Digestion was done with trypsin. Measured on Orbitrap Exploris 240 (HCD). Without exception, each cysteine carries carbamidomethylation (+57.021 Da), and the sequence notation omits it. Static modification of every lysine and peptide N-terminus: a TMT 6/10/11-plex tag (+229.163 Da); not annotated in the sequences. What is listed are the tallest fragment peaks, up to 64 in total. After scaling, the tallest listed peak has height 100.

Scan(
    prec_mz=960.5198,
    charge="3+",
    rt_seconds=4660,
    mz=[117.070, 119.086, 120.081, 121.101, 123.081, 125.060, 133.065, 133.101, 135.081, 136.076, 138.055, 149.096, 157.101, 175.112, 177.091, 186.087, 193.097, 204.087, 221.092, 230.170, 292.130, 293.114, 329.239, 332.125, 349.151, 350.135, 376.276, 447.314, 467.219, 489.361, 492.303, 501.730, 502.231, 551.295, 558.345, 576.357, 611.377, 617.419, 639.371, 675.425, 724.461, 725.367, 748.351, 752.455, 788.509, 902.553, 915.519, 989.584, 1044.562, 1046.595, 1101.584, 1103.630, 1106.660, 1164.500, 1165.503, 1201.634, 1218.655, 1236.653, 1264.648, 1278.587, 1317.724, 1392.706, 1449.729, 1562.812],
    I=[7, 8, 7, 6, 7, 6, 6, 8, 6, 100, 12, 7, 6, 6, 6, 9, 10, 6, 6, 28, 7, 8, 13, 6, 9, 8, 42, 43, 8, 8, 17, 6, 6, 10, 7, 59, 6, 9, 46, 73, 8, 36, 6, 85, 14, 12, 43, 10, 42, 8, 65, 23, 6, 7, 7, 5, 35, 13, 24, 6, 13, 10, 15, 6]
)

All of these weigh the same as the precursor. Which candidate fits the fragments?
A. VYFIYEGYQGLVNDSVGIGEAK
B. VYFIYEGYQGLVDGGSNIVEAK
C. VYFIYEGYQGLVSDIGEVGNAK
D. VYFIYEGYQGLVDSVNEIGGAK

VYFIYEGYQGLVDGGSNIVEAK, listed as B. Per candidate, the matched b and y ions number 18 for A, 21 for B, 15 for C and 16 for D.

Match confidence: 0.99
Annotated peaks: 376.276 y1, 447.314 y2, 576.357 y3, 675.425 y4, 788.509 y5, 902.553 y6, 989.584 y7, 1103.630 y9, 1218.655 y10, 1317.724 y11, 329.239 b1, 492.303 b2, 639.371 b3, 752.455 b4, 915.519 b5, 1044.562 b6, 1101.584 b7, 1264.648 b8, 1392.706 b9, 1449.729 b10, 1562.812 b11, 558.345 y3-H2O, 1201.634 y10-NH3, 611.377 a3, 724.461 a4, 1236.653 a8, 186.087 internal QG, 193.097 internal GY-CO, 221.092 internal GY, 292.130 internal YQ, 293.114 internal YE, 332.125 internal YEG-H2O, 349.151 internal GYQ, 350.135 internal YEG, 120.081 imm F, 136.076 imm Y, 230.170 tag ion